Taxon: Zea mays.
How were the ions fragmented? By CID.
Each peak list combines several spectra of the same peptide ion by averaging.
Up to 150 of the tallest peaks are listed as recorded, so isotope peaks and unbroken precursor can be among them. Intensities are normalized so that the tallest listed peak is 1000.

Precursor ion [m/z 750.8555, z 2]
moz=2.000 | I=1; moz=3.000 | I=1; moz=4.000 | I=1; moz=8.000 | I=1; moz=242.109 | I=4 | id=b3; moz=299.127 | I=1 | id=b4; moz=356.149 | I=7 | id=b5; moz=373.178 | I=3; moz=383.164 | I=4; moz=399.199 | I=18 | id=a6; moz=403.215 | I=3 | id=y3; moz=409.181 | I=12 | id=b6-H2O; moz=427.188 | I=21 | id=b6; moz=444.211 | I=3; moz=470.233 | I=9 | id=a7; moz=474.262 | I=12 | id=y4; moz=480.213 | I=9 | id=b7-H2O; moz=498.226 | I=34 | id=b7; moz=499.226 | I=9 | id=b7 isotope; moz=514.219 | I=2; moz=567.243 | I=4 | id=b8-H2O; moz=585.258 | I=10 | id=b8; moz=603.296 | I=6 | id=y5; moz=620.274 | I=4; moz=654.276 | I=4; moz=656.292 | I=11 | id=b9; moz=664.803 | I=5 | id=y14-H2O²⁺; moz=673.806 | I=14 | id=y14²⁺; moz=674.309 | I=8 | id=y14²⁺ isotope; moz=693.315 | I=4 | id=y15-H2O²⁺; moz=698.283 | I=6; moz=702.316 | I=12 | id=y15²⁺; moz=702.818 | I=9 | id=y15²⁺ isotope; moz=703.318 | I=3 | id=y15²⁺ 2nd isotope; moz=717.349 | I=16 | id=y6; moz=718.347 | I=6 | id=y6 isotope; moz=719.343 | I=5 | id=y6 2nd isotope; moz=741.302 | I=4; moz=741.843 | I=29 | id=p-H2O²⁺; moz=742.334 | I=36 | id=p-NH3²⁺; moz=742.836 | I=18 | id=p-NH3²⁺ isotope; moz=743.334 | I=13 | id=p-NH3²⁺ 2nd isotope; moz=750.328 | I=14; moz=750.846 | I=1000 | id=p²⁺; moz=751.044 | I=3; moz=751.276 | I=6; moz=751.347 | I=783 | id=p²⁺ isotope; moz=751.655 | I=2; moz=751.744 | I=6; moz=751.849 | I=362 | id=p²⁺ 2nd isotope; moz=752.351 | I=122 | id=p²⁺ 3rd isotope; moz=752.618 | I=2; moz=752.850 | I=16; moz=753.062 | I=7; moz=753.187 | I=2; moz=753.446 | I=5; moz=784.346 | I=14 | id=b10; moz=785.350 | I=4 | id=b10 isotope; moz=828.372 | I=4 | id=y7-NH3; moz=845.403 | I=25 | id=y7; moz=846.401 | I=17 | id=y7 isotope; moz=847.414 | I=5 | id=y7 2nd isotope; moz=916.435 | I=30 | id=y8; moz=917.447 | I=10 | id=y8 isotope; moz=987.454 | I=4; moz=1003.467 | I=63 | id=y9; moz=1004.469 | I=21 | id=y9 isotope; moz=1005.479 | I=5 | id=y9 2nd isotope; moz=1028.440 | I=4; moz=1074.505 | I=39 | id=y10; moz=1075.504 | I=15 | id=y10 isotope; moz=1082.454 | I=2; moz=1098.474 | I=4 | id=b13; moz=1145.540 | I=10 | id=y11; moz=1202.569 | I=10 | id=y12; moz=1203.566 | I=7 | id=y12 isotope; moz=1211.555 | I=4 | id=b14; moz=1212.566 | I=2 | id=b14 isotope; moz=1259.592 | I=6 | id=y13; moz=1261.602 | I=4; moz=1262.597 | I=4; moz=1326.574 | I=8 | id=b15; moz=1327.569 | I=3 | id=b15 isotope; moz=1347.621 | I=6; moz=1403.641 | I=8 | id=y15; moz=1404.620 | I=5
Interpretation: PGSGGAASAQNEAIDR (99%)
Mods: none
Monoisotopic mass: 1499.6964 Da
Cleavages seen: 15 of 15